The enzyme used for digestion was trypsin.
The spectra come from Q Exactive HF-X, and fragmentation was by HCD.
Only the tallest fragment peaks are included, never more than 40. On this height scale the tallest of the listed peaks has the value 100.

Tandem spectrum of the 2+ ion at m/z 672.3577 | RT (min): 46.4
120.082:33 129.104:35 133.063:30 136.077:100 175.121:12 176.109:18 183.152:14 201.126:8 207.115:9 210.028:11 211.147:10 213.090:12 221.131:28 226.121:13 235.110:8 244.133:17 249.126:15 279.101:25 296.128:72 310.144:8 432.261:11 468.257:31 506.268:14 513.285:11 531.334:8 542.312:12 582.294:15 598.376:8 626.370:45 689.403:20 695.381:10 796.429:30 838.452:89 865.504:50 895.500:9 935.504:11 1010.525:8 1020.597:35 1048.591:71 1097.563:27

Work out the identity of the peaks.
y(1) (133.06), imm(Y) (136.08), internal-LP-CO (183.15), internal-LP (211.15), internal-PD (213.09), y(2)-NH3 (279.10), y(2) (296.13), internal-PDP (310.14), b(8)^2+ (468.26), y(4) (506.27), b(4) (513.29), a(5) (598.38), b(5) (626.37), b(7) (838.45), b(8) (935.50), a(9) (1020.60), b(9) (1048.59)

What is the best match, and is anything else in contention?
1. RQEVLPDPIYN, 0.99

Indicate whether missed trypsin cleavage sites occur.
Number missed: 1, directly after R1.

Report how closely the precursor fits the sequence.
The calculated m/z comes out at 672.3513, for an error of +9.5 ppm.

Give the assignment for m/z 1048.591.
Identity of m/z 1048.591: b(9) - the first 9 residues (RQEVLPDPI), charge 1+.